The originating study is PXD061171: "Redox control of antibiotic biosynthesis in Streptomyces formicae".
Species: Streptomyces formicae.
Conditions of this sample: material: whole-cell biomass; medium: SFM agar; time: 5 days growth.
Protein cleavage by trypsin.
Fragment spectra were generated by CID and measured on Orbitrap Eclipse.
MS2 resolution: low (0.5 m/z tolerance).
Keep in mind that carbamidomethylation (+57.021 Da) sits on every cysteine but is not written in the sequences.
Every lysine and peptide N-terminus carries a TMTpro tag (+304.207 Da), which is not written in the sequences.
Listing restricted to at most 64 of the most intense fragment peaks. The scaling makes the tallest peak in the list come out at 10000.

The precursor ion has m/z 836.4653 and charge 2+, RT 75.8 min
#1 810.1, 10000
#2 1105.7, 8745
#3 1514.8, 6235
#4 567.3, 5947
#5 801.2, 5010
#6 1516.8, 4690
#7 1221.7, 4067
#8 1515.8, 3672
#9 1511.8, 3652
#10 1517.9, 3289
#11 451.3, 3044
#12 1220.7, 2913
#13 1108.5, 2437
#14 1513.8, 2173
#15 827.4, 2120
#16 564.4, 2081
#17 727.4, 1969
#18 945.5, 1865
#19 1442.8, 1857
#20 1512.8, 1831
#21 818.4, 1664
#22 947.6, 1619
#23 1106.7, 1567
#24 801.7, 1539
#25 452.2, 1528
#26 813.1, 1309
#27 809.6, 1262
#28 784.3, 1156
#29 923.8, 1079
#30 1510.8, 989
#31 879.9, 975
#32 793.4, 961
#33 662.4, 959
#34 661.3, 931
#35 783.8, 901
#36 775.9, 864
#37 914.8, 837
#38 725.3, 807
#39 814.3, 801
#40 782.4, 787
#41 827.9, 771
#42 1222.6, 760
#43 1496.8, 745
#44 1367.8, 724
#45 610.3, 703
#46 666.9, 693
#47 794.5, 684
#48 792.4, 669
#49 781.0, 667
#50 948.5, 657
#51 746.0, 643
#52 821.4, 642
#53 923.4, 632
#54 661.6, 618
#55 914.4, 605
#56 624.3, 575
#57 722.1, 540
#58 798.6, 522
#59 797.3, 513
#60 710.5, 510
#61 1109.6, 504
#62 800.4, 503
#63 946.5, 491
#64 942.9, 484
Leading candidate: FDGTGYYLK
Confidence in the match: 99%
Molecular formula: C67[13C]14H120N12[15N]4O21
Mass error: -0.3 ppm
Explained intensity: 39%
Backbone bonds with an ion: 8 of 8
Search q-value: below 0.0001
Residues whose order the peaks leave open: none
Peak assignments: 451.3 is y1, 452.2 is b1, 564.4 is y2, 567.3 is b2, 624.3 is b3, 710.5 is y3-17, 725.3 is b4, 727.4 is y3, 782.4 is b5, 827.4 is p-18(2+), 945.5 is b6, 946.5 is b6+i, 947.6 is y5, 948.5 is y5+i, 1105.7 is y7, 1106.7 is y7+i, 1108.5 is b7, 1109.6 is b7+i, 1220.7 is y8, 1221.7 is b8, 1222.6 is b8+i